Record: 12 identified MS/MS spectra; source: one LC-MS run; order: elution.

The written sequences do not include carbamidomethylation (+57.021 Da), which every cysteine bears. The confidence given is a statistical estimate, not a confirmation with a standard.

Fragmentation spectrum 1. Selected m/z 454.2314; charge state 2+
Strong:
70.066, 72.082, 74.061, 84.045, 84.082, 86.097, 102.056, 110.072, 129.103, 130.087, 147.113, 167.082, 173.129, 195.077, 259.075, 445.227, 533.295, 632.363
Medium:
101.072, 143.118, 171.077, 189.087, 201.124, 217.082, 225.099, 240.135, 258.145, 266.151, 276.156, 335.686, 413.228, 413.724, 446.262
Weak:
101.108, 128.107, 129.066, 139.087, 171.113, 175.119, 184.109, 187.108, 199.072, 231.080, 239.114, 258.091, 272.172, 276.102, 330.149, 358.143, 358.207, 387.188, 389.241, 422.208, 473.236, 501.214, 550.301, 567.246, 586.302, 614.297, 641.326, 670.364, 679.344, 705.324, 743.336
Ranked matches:
- QM[+15.9949]VSGLEK | 99%
Matched intensity: 59%
Backbone bonds with an ion: 6 of 7
Protein match: Myosin-9 (MYH9, A0A671YDP7)
Residues whose order the peaks leave open: Q1-M2
Peak labels:
72.082 → immonium V
84.045 → immonium E-H2O
84.082 → immonium K-NH3
86.097 → immonium L/I
101.072 → a1
101.108 → immonium K
102.056 → immonium E
129.103 → y1-H2O
130.087 → y1-NH3
143.118 → internal-GL-CO
147.113 → y1
171.113 → internal-GL
187.108 → internal-VS
258.091 → b2-H2O
258.145 → y2-H2O
259.075 → b2-NH3
276.102 → b2
276.156 → y2
358.143 → b3-NH3
387.188 → internal-SGLE
389.241 → y3
445.227 → parent-H2O²⁺
446.262 → y4
501.214 → b5-H2O
533.295 → y5
614.297 → b6-H2O
632.363 → y6
743.336 → b7-H2O

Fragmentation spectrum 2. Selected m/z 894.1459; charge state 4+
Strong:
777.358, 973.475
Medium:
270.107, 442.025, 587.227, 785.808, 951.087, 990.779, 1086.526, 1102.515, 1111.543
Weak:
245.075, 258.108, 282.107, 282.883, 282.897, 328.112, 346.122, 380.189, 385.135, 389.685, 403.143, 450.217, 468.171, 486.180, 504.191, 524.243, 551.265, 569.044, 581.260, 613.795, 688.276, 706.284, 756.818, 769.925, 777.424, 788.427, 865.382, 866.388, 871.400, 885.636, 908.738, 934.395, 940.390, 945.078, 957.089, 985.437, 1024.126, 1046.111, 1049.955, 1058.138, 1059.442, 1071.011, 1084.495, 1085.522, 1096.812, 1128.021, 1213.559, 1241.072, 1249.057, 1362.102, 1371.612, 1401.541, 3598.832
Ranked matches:
- GTEDTTTQENNEDGHIEETNKQEPVPETSTDK | 90%
Matched intensity: 49%
Backbone bonds with an ion: 9 of 31
Protein match: Neurobeachin (LRBA, A0A671U652)
Residues whose order the peaks leave open: G1-D4, Q8-N10, N11-Q22, P24-V25, P26-E27, S29-K32
Peak labels:
245.075 → internal-ED
258.108 → internal-QE
270.107 → b3-H2O
328.112 → internal-TED-H2O
346.122 → internal-TED
380.189 → internal-HIE
385.135 → b4-H2O
403.143 → b4
450.217 → y4
486.180 → b5-H2O
504.191 → b5
551.265 → y5
587.227 → b6-H2O
688.276 → b7-H2O
706.284 → b7
777.358 → y7
973.475 → y9
1024.126 → y27³⁺
1102.515 → y10
1213.559 → y11-NH3
1249.057 → y22²⁺
1362.102 → y24-NH3²⁺

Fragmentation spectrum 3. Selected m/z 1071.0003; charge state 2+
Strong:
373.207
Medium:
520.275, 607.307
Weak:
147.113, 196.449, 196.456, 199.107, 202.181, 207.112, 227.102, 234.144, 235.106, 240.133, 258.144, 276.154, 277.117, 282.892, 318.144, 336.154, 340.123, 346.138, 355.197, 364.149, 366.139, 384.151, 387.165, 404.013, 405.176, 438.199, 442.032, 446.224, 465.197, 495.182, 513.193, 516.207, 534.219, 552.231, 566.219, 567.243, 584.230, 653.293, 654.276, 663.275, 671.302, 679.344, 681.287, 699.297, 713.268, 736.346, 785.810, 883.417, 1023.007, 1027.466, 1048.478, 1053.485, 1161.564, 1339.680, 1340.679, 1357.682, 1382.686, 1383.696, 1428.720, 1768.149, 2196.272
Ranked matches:
- [-17.0265]-QNGTEAEAPVIESKEEPDSK | 99%
Matched intensity: 19%
Backbone bonds with an ion: 10 of 19
Protein match: Tripartite motif containing 16 (trim16, A0A671XPR1)
Residues whose order the peaks leave open: Q1-T4, P9-V10, E12-E16, P17-D18
Peak labels:
147.113 → y1
234.144 → y2
366.139 → b4-H2O
384.151 → b4
446.224 → y4
495.182 → b5-H2O
513.193 → b5
566.219 → b6-H2O
584.230 → b6
679.344 → y12²⁺
713.268 → b7
1048.478 → y9
1161.564 → y10
1339.680 → y12-H2O
1340.679 → y12-H2O isotope
1357.682 → y12
1428.720 → y13

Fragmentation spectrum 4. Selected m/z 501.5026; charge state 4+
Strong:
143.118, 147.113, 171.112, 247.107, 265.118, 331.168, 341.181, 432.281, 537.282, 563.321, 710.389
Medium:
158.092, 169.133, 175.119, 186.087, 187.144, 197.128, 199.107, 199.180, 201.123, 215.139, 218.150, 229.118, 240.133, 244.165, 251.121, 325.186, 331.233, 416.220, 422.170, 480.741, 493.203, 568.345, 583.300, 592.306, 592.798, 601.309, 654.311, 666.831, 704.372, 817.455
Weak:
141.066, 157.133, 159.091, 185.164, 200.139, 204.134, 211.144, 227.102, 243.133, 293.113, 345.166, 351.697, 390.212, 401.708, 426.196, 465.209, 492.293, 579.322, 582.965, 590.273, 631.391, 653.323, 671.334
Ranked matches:
- QKADLDMQLEELERER | 90%
Matched intensity: 22%
Backbone bonds with an ion: 7 of 15
Protein match: Periplakin (PPL, A0A671V0I1)
Residues whose order the peaks leave open: Q1-D6, L12-E15
Peak labels:
158.092 → y1-NH3
175.119 → y1
240.133 → b2-NH3
351.697 → y5²⁺
416.220 → y6²⁺
426.196 → b4-NH3
480.741 → y7²⁺
537.282 → y8²⁺
592.306 → y9-H2O²⁺
592.798 → y9-NH3²⁺
601.309 → y9²⁺
653.323 → b6-H2O
654.311 → b6-NH3
666.831 → y10²⁺
671.334 → b6

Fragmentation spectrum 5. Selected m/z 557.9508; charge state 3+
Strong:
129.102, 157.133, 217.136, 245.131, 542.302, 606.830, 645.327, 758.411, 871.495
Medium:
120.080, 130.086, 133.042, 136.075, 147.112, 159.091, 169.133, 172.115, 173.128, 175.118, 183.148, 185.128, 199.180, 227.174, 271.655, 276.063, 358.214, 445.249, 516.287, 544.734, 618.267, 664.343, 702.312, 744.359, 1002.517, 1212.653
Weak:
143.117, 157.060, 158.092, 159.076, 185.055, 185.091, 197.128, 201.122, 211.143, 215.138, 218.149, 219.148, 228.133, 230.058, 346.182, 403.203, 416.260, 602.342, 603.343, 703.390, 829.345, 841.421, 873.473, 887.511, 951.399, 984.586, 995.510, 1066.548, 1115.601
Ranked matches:
- ALCDPLEEVREAAAK | 99%
Matched intensity: 31%
Backbone bonds with an ion: 8 of 14
Protein match: GCN1 activator of EIF2AK4 (GCN1, A0A671VTA2)
Residues whose order the peaks leave open: A1-L2, E8-A13
Peak labels:
129.102 → y1-H2O
130.086 → y1-NH3
133.042 → immonium C(cam)
147.112 → y1
157.133 → a2
185.128 → b2
201.122 → y2-NH3
218.149 → y2
606.830 → y11²⁺
664.343 → y12²⁺
744.359 → y13²⁺
873.473 → y8
1002.517 → y9
1115.601 → y10
1212.653 → y11
Probably mixed in: MILLEINNR [z=2] - y1 175.118, b2 245.131, b3 358.214, y3 403.203, y4 516.287, y5 645.327, y6 758.411, y7 871.495, y8 984.586

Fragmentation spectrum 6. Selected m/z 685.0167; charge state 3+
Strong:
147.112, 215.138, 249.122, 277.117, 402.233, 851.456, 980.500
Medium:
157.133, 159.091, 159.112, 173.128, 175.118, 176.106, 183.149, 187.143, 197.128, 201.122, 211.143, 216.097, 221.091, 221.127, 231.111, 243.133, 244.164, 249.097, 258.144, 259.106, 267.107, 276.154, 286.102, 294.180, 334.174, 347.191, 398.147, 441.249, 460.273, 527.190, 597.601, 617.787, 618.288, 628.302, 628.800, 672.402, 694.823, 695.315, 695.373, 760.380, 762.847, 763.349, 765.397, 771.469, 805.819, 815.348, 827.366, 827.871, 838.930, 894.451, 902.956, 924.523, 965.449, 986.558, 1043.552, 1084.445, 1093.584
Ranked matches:
- FTQFGERVTQVGQDLAEK | 90%
Matched intensity: 22%
Backbone bonds with an ion: 8 of 17
Residues whose order the peaks leave open: F1-T2, G5-V11, G12-D14
Peak labels:
147.112 → y1
221.127 → a2
231.111 → b2-H2O
249.122 → b2
258.144 → y2-H2O
276.154 → y2
347.191 → y3
460.273 → y4
760.380 → y7
765.397 → y14²⁺
838.930 → y15²⁺
894.451 → y16-NH3²⁺
902.956 → y16²⁺

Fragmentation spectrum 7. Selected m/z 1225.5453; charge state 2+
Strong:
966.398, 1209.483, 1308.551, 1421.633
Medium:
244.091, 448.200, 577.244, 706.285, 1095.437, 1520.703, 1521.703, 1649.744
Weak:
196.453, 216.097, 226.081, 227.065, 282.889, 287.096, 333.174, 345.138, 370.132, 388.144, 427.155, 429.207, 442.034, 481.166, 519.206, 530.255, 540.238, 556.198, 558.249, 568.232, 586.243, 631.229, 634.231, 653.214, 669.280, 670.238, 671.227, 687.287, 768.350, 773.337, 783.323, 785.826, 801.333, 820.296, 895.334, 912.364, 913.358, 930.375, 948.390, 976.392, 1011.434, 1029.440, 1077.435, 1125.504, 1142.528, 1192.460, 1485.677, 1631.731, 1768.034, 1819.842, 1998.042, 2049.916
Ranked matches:
- NETGGGDGIEVLVNEPYEEDGEK | 99%
Matched intensity: 81%
Backbone bonds with an ion: 14 of 22
Protein match: Phosphatidylinositol transfer protein beta isoform (LOC115582027, A0A671YA58)
Residues whose order the peaks leave open: N1-E2, G4-D7, G8-I9, P16-Y17, G21-K23
Peak labels:
216.097 → a2
226.081 → b2-H2O
227.065 → b2-NH3
244.091 → b2
287.096 → internal-GGGD
333.174 → y3
345.138 → b3
448.200 → y4
519.206 → internal-EPYE
577.244 → y5
631.229 → b7
634.231 → internal-PYEED
670.238 → b8-H2O
671.227 → b8-NH3
706.285 → y6
773.337 → a9
783.323 → b9-H2O
801.333 → b9
912.364 → b10-H2O
930.375 → b10
948.390 → y8-H2O
966.398 → y8
1011.434 → b11-H2O
1029.440 → b11
1077.435 → y9-H2O
1095.437 → y9
1125.504 → b12-NH3
1142.528 → b12
1192.460 → y10-NH3
1209.483 → y10
1308.551 → y11
1421.633 → y12
1520.703 → y13
1521.703 → y13 isotope
1631.731 → y14-H2O
1649.744 → y14
1819.842 → y16

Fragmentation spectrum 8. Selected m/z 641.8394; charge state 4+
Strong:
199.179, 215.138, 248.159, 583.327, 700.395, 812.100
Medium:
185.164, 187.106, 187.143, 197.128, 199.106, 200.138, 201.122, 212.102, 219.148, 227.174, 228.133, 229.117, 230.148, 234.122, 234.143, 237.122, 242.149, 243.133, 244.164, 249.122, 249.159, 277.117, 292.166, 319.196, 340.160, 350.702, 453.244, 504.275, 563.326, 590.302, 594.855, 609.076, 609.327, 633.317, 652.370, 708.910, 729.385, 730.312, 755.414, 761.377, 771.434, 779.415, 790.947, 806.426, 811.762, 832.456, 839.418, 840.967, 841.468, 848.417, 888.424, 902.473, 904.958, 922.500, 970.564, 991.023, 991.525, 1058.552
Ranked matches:
- MPNQLHYTYLDTFGRPVLVATK | 90%
Matched intensity: 40%
Backbone bonds with an ion: 10 of 21
Protein match: Dolichyl-diphosphooligosaccharide--protein glycosyltransferase subunit 1 (RPN1, A0A671VF76)
Residues whose order the peaks leave open: N3-L5, T8-Y9, T12-V19, T21-K22
Peak labels:
201.122 → y4-NH3²⁺
230.148 → y2-H2O
248.159 → y2
319.196 → y3
340.160 → internal-PNQ
453.244 → internal-PNQL
590.302 → internal-PNQLH
594.855 → y11²⁺
609.076 → y21⁴⁺
609.327 → y21⁴⁺ isotope
652.370 → y12²⁺
700.395 → y13-NH3²⁺
708.910 → y13²⁺
779.415 → y20³⁺
811.762 → y21³⁺
812.100 → y21³⁺ isotope
832.456 → y15-NH3²⁺
840.967 → y15²⁺
841.468 → y15²⁺ isotope
922.500 → y16²⁺
991.023 → y17²⁺
991.525 → y17²⁺ isotope

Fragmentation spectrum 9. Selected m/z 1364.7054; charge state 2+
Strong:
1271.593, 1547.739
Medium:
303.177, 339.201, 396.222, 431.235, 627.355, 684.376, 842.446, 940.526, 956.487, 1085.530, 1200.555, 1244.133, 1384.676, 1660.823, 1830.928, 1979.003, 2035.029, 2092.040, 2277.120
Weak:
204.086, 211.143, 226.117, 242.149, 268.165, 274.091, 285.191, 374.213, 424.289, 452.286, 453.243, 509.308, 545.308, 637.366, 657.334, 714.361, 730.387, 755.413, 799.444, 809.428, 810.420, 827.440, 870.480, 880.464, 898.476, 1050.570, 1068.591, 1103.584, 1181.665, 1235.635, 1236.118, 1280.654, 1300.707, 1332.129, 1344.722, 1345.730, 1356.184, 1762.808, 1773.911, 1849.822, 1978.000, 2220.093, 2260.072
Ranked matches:
- LGAPIGQGGFGLIYLADENSAGPVGAGAR | 99%
Matched intensity: 84%
Backbone bonds with an ion: 23 of 28
Protein match: non-specific serine/threonine protein kinase (VRK1, A0A671XG79)
Residues whose order the peaks leave open: L1-A3, P23-V24, G27-R29
Peak labels:
211.143 → internal-PI
226.117 → internal-GAP
242.149 → b3
268.165 → internal-PIG
303.177 → y3
339.201 → b4
374.213 → y4
396.222 → internal-PIGQ
424.289 → a5
431.235 → y5
452.286 → b5
453.243 → internal-PIGQG
509.308 → b6
627.355 → y7
637.366 → b7
684.376 → y8
755.413 → y9
842.446 → y10
870.480 → a10
880.464 → b10-H2O
898.476 → b10
956.487 → y11
1050.570 → b12-H2O
1085.530 → y12
1181.665 → b13
1200.555 → y13
1244.133 → y26²⁺
1271.593 → y14
1344.722 → b14
1345.730 → b14 isotope
1356.184 → parent-NH3²⁺
1384.676 → y15
1547.739 → y16
1660.823 → y17
1773.911 → y18
1830.928 → y19
1978.000 → y20
1979.003 → y20 isotope
2035.029 → y21
2092.040 → y22
2220.093 → y23
2260.072 → y24-NH3
2277.120 → y24

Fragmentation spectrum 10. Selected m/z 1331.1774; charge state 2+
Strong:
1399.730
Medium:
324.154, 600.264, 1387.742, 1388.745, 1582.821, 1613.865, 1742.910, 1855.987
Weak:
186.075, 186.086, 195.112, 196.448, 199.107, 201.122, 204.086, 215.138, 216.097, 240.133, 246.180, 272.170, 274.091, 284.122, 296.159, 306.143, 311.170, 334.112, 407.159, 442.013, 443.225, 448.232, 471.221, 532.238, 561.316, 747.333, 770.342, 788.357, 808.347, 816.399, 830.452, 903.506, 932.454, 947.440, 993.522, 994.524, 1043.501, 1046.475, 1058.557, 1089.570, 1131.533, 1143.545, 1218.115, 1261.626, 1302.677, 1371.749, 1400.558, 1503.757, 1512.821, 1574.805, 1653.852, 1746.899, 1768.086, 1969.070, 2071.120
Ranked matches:
- GQSSMTTILETLPNVGETAGLIAMAR | 90%
Matched intensity: 43%
Backbone bonds with an ion: 12 of 25
Residues whose order the peaks leave open: G1-Q2, S3-T7, N14-V15, G16-E17, T18-L21, A23-R26
Peak labels:
186.086 → b2
215.138 → internal-TI
216.097 → internal-QS
311.170 → internal-PNV
407.159 → internal-SSMT
448.232 → y4
561.316 → y5
788.357 → b8-H2O
903.506 → y9
1089.570 → y11
1131.533 → b11-H2O
1302.677 → y13
1399.730 → y14
1512.821 → y15
1613.865 → y16
1742.910 → y17
1855.987 → y18
1969.070 → y19

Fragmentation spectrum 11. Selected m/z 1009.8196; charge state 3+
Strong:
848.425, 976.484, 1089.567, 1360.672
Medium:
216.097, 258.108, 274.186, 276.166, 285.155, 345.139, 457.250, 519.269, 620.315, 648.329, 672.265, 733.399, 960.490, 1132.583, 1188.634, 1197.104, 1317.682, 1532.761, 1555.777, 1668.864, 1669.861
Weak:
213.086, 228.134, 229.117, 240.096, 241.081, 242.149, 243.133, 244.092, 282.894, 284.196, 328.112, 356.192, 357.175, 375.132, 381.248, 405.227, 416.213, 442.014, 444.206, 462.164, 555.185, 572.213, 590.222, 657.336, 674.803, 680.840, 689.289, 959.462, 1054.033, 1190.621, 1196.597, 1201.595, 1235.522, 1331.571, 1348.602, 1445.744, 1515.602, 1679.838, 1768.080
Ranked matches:
- QDMSQVTSTEQLFSQEVIQDLTNMVR | 99%
Matched intensity: 63%
Backbone bonds with an ion: 19 of 25
Protein match: Protein argonaute-1 (AGO4, A0A671VAU5)
Residues whose order the peaks leave open: Q1-D2, T7-Q11, V25-R26
Peak labels:
216.097 → a2
228.134 → internal-QV
229.117 → internal-EV
240.096 → internal-EQ-H2O
242.149 → internal-QL
244.092 → b2
258.108 → internal-EQ
274.186 → y2
345.139 → internal-SQE
357.175 → internal-QEV
375.132 → b3
405.227 → y3
416.213 → internal-SQVT
444.206 → internal-SQEV
462.164 → b4
519.269 → y4
572.213 → b5-H2O
590.222 → b5
620.315 → y5
672.265 → b6-NH3
689.289 → b6
733.399 → y6
848.425 → y7
959.462 → y8-NH3
976.484 → y8
1089.567 → y9
1188.634 → y10
1235.522 → b11
1317.682 → y11
1331.571 → b12-NH3
1348.602 → b12
1445.744 → y12
1532.761 → y13
1679.838 → y14

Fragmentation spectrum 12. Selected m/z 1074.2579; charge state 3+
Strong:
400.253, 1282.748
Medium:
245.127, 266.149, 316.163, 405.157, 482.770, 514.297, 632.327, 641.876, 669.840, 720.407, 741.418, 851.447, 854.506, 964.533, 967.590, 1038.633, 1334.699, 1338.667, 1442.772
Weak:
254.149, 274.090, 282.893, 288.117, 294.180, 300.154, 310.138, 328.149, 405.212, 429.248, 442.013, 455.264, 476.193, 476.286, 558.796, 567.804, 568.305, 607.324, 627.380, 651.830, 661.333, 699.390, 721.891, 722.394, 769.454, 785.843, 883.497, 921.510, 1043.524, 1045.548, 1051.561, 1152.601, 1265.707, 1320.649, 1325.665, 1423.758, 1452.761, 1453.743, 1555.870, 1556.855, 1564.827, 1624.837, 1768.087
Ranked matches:
- TLPPAPIMLMLSTEGLLCPFALLNLNPGVK | 90%
Matched intensity: 57%
Backbone bonds with an ion: 11 of 29
Protein match: Nuclear pore complex protein Nup214 (nup214, A0A671VCC1)
Residues whose order the peaks leave open: T1-S12, T13-L16, P19-F20, P27-K30
Peak labels:
245.127 → internal-PF
254.149 → internal-PGV
266.149 → internal-PPA
288.117 → internal-TEG
294.180 → b3-H2O
300.154 → internal-EGL
316.163 → internal-PFA
400.253 → y4
405.157 → internal-CPF
429.248 → internal-PFAL
455.264 → internal-PIML
476.193 → internal-CPFA
476.286 → internal-PPAPI
514.297 → y5
607.324 → internal-PPAPIM
627.380 → y6
641.876 → y12²⁺
699.390 → internal-PIMLML
721.891 → y13²⁺
722.394 → y13²⁺ isotope
741.418 → y7
854.506 → y8
967.590 → y9
1038.633 → y10
1265.707 → b12
1282.748 → y12
1442.772 → y13
1555.870 → y14

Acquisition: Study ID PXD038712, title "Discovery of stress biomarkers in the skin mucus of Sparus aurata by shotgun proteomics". The sample under study is from Sparus aurata. Recorded for this sample: material: skin mucus; treatment: hypoxia. enzyme=trypsin. Instrument for these spectra: Q Exactive.